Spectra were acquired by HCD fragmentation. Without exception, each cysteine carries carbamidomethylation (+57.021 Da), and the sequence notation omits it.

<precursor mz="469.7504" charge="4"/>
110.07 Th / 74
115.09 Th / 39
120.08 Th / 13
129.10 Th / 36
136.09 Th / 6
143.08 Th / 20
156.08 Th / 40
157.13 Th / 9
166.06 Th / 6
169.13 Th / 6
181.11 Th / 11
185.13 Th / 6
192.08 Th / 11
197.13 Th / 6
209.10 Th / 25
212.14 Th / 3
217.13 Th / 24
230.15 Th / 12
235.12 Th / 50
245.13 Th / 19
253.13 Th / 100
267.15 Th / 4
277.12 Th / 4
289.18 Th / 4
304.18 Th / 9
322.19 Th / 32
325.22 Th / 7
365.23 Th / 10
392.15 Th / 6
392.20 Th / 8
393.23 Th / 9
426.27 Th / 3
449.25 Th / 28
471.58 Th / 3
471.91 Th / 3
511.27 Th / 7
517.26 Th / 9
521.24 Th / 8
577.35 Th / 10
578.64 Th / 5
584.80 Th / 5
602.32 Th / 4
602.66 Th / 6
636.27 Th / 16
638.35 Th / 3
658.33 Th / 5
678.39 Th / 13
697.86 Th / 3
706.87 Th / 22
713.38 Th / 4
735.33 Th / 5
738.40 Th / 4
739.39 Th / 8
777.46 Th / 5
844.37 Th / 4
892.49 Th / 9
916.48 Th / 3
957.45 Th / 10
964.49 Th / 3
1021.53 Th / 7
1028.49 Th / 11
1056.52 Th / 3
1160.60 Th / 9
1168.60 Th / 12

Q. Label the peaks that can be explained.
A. {"156.08": "y1", "253.13": "y2", "449.25": "y4", "577.35": "y5", "289.18": "y5(2+)", "678.39": "y6", "777.46": "y7", "892.49": "y8", "1021.53": "y9", "511.27": "y9(2+)", "1168.60": "y10", "584.80": "y10(2+)", "658.33": "y11(2+)", "706.87": "y12(2+)", "471.58": "y12(3+)", "517.26": "y13(3+)", "578.64": "y15(3+)", "602.32": "y16(3+)", "143.08": "b2", "235.12": "y2-H2O", "697.86": "y12-H2O(2+)", "115.09": "a2", "157.13": "AL-CO internal", "169.13": "PV-CO internal", "181.11": "AH-CO internal", "185.13": "AL internal", "197.13": "PV internal", "209.10": "AH internal", "212.14": "TK-H2O internal", "217.13": "PF-CO internal", "230.15": "TK internal", "245.13": "PF internal", "277.12": "FQ[Deamidated] internal", "322.19": "LAH internal", "325.22": "KPV internal", "392.15": "FQ[Deamidated]D internal", "392.20": "PFF internal", "393.23": "ALAH internal", "426.27": "VTKP internal", "521.24": "PFFQ[Deamidated] internal", "636.27": "PFFQ[Deamidated]D internal", "735.33": "PFFQ[Deamidated]DV internal", "110.07": "H immonium", "120.08": "F immonium", "471.91": "y12(3+) 13C", "602.66": "y16(3+) 13C"}

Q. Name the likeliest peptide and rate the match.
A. AALAHPFFQ[Deamidated]DVTKPVPH (0.99)